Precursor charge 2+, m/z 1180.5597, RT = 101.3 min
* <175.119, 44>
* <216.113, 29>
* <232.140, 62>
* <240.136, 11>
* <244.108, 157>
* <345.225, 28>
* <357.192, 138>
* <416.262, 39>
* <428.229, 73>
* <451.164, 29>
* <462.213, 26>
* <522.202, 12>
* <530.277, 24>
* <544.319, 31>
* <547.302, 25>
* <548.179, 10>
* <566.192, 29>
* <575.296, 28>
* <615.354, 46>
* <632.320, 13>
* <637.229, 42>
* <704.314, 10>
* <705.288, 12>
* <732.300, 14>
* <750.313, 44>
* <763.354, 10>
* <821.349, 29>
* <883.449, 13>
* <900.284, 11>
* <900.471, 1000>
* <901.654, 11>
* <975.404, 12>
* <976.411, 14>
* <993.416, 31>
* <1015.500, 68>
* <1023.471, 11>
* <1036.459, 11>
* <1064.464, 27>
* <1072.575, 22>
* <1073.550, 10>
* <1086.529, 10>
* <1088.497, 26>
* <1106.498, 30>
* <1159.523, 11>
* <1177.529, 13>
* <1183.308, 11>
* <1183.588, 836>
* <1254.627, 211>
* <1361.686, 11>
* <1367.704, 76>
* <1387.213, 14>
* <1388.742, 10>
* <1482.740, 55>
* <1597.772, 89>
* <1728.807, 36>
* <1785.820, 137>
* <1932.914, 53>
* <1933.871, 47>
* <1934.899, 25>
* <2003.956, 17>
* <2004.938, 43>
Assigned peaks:
175.119 → y(1)
232.140 → y(2)
345.225 → y(3)
416.262 → y(4)
544.319 → y(5)
615.354 → y(6)
900.471 → y(9)
1015.500 → y(10)
1086.529 → y(11)
1183.588 → y(12)
1254.627 → y(13)
1367.704 → y(14)
1482.740 → y(15)
1597.772 → y(16)
1728.807 → y(17)
1785.820 → y(18)
1932.914 → y(19)
244.108 → b(2)
357.192 → b(3)
428.229 → b(4)
575.296 → b(5)
632.320 → b(6)
763.354 → b(7)
993.416 → b(9)
1106.498 → b(10)
1177.529 → b(11)
883.449 → y(9)-NH3
975.404 → b(9)-H2O
1088.497 → b(10)-H2O
1159.523 → b(11)-H2O
216.113 → a(2)
547.302 → a(5)
240.136 → APA internal
451.164 → FGMD internal
976.411 → b(9)-H2O+i
Possible peptides: {"GWIAFGMDDLAPADPGMAQALGR": 0.99}
PTMs: none; Elemental formula: C104H158N28O31S2; Neutral mass: 2359.105 Da; Residues the ladder does not order: G1-W2, P15-M17

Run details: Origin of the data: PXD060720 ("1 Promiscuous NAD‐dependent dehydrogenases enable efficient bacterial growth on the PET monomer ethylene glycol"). Material from Paracoccus denitrificans SD1 was analysed. The protein sample was treated with trypsin for digestion. Fragmentation by HCD; spectra measured on Orbitrap Exploris 480.